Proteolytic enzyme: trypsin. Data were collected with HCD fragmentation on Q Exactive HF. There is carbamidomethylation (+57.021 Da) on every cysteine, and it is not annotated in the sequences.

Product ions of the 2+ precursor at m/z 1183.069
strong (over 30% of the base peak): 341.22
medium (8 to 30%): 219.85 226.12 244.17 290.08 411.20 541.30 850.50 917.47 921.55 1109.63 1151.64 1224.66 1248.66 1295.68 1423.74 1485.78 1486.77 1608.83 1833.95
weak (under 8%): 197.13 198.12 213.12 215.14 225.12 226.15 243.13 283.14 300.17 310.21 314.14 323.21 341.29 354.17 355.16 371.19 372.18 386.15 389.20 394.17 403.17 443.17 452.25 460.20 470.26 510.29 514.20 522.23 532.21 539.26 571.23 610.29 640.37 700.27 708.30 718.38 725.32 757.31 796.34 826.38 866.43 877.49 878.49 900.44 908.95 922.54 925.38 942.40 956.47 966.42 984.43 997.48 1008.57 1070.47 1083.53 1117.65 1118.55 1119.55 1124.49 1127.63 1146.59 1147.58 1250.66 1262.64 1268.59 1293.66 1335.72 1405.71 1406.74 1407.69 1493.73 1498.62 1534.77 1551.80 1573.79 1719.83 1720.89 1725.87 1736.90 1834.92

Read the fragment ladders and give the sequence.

From precursor m/z 1183.069 and charge 2+, the neutral mass comes to 2364.123 Da.

y ladder as read from the C-terminus, with water plus a proton (19.018) as the base:
y2 244.17: +225.15 = a gap that may be K + P (this step gives no order)
y3 341.22: +97.05 = P
y4 470.26: +129.04 = E
y5 541.30: +71.04 = A
y6 640.37: +99.07 = V
y8 850.50: +210.13 = a gap that may be L/I + P (this step gives no order)
y9 921.55: +71.05 = A
y10 1008.57: +87.02 = S
y11 1109.63: +101.06 = T
y12 1224.66: +115.03 = D
y13 1295.68: +71.02 = A
y14 1423.74: +128.06 = Q
y15 1551.80: +128.06 = Q
y16 1608.83: +57.03 = G
y17 1736.90: +128.07 = Q
y18 1833.95: +97.05 = P
Last y ion to MH+: 531.18 = residues not identified by this step

The b ions, taken from the N-terminus, build up from a proton (1.007):
b2 243.13: +242.12 = a gap that may be E + L/I, or K + N (this step gives no order)
b3 372.18: +129.05 = E
b4 532.21: +160.03 = C(+57.02)
b6 757.31: +225.10 = a gap that may be P + Q (this step gives no order)
b8 942.40: +185.09 = a gap that may be A + N, or G + Q (this step gives no order)
b9 1070.47: +128.07 = Q

Result: {242.12}ECPQGQQADTSA{210.13}VAEP{225.15}, incomplete where a mass is shown.

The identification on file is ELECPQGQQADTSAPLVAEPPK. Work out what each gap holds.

Gap 242.12 -> EL (242.127)
Gap 210.13 -> PL (210.137)
Gap 225.15 -> PK (225.148)
Calculated mass 2364.127 Da; observed 2364.123 Da.

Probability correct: 99%
Explained peaks: 198.12 (internal PQ-CO), 215.14 (a_2), 225.12 (b_2-H2O), 226.12 (internal PQ), 226.15 (y_2-H2O), 243.13 (b_2), 244.17 (y_2), 283.14 (internal PQG), 290.08 (internal EC), 310.21 (internal PLV), 314.14 (internal QGQ), 323.21 (y_3-H2O), 341.22 (y_3), 354.17 (b_3-H2O), 372.18 (b_3), 403.17 (internal LEC), 411.20 (internal PQGQ), 443.17 (internal CPQG), 452.25 (y_4-H2O), 470.26 (y_4), 510.29 (internal PLVAE), 514.20 (b_4-H2O), 532.21 (b_4), 539.26 (internal PQGQQ), 541.30 (y_5), 610.29 (internal PQGQQA), 640.37 (y_6), 757.31 (b_6), 796.34 (b_7-H2O), 850.50 (y_8), 908.95 (y_18-NH3++), 917.47 (y_18++), 921.55 (y_9), 925.38 (b_8-NH3), 942.40 (b_8), 997.48 (y_19++), 1008.57 (y_10), 1070.47 (b_9), 1109.63 (y_11), 1118.55 (y_21++), 1224.66 (y_12), 1295.68 (y_13), 1423.74 (y_14), 1498.62 (b_14-NH3), 1534.77 (y_15-NH3), 1551.80 (y_15), 1608.83 (y_16), 1736.90 (y_17), 1833.95 (y_18)